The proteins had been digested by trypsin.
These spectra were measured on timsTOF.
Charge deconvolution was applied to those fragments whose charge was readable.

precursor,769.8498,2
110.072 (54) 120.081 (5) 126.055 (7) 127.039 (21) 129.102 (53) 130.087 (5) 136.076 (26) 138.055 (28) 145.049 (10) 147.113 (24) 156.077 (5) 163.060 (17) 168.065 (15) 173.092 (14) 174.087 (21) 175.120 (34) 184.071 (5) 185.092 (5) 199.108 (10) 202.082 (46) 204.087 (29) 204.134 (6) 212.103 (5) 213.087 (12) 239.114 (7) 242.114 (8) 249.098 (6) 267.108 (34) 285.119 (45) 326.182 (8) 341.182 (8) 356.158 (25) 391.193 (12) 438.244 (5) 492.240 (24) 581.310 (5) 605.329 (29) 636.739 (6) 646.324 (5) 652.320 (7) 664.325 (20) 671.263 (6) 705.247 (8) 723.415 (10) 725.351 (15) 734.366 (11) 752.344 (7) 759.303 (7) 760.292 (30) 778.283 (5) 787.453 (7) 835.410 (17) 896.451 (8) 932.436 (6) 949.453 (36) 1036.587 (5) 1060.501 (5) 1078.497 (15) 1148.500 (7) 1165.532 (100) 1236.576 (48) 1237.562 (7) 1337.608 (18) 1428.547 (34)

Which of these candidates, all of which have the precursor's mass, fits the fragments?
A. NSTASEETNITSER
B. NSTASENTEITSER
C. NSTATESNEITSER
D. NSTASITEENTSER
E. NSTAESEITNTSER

B.

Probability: 0.99
Peak labels: 175.120 y1; 391.193 y3; 492.240 y4; 605.329 y5; 734.366 y6; 835.410 y7; 949.453 y8; 1078.497 y9; 1165.532 y10; 1236.576 y11; 1337.608 y12; 202.082 b2; 1148.500 b11; 932.436 y8-NH3; 1060.501 y9-H2O; 184.071 b2-H2O; 285.119 b3-H2O; 356.158 b4-H2O; 174.087 a2; 173.092 internal TA